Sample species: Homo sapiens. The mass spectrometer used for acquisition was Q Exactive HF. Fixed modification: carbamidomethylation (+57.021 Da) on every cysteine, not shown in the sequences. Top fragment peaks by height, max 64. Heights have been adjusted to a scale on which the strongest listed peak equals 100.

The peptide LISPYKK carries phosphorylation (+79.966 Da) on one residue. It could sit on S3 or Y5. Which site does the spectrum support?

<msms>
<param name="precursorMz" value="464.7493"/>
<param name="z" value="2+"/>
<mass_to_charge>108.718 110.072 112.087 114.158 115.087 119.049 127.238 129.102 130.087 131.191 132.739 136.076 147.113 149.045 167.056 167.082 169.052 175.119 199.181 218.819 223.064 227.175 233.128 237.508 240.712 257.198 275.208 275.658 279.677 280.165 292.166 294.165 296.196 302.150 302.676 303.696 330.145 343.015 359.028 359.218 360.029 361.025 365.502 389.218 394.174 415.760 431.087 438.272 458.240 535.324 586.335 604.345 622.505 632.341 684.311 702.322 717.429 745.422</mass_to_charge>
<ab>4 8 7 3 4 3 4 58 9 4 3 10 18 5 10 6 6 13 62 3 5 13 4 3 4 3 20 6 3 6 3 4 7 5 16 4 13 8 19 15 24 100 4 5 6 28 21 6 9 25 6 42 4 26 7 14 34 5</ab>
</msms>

The peptide is LIS[+79.9663]PYKK, with the modification on S3. With the modification on S3 there is a fit to b3 at 394.174, y3 at 438.272 and y4 at 535.324; with it on Y5 there is not.

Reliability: 99%
Matched peaks: 129.10 -> y1-H2O, 130.09 -> y1-NH3, 136.08 -> Imm-Y, 147.11 -> y1, 199.18 -> a2, 227.18 -> b2, 257.20 -> y2-H2O, 275.21 -> y2, 292.17 -> int YK, 296.20 -> b3-H3PO4, 302.68 -> y5-H3PO4^2, 359.22 -> y6-H3PO4^2, 389.22 -> int PYK, 394.17 -> b3, 415.76 -> p-H3PO4^2, 438.27 -> y3, 535.32 -> y4, 604.35 -> y5-H3PO4, 684.31 -> y5-H2O, 702.32 -> y5, 717.43 -> y6-H3PO4